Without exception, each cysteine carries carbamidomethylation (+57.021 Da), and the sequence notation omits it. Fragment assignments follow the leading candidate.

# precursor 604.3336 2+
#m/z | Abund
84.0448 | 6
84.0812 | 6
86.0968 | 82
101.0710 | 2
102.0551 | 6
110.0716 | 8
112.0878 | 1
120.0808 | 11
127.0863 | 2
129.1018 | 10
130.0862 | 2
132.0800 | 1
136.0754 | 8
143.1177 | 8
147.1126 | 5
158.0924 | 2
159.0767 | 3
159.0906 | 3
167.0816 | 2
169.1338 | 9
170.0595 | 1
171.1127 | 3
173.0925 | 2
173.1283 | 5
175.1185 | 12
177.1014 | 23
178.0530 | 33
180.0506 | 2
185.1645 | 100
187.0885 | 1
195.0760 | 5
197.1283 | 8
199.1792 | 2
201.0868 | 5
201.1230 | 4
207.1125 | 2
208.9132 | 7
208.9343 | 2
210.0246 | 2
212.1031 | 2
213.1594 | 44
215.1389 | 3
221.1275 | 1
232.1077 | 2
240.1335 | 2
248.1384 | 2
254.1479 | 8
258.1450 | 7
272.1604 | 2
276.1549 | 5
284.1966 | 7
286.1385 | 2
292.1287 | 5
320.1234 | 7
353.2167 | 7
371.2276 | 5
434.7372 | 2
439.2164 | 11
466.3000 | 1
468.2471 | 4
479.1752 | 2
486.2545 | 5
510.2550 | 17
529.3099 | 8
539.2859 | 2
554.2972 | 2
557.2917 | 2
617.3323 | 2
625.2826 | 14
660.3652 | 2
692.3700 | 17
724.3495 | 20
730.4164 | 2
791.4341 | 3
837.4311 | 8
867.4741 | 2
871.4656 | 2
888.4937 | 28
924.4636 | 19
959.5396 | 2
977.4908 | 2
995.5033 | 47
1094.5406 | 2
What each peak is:
* 185.1645 = a2
* 86.0968 = Imm-L/I
* 995.5033 = y9
* 213.1594 = b2
* 724.3495 = y6
* 924.4636 = y8
* 510.2550 = y4
* 625.2826 = y5
* 439.2164 = y3
* 129.1018 = y1-H2O
* 136.0754 = Imm-Y
* 254.1479 = int ASI-H2O
* 143.1177 = int VA-CO
* 837.4311 = y7
* 258.1450 = y2-H2O
* 284.1966 = b3
* 353.2167 = b4-H2O
* 84.0448 = Imm-E-H2O
* 102.0551 = Imm-E
* 84.0812 = Imm-K-NH3
* 173.1283 = int SI-CO
* 147.1126 = y1
* 276.1549 = y2
* 371.2276 = b4
* 201.1230 = int SI
* 171.1127 = int VA
* 159.0767 = int AS
* 977.4908 = y9-H2O
* 130.0862 = y1-NH3
* 272.1604 = int ASI
* 479.1752 = int DAYE
* 286.1385 = int VDA
* 466.3000 = b5-H2O
Proposed sequence: LVASIVDAYEK
ID confidence: 99%
Alternatives: none
Mods: none
Molecular formula: C55H90N12O18
Theoretical neutral mass: 1206.6496 Da
Bond coverage: 9 of 10
Order not shown by the fragments: L1-V2

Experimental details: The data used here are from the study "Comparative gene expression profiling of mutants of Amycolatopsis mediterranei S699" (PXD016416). Sample species: Amycolatopsis mediterranei S699. The sample: material: cells. Enzymatic digestion was performed using trypsin. Instrument used: Q Exactive.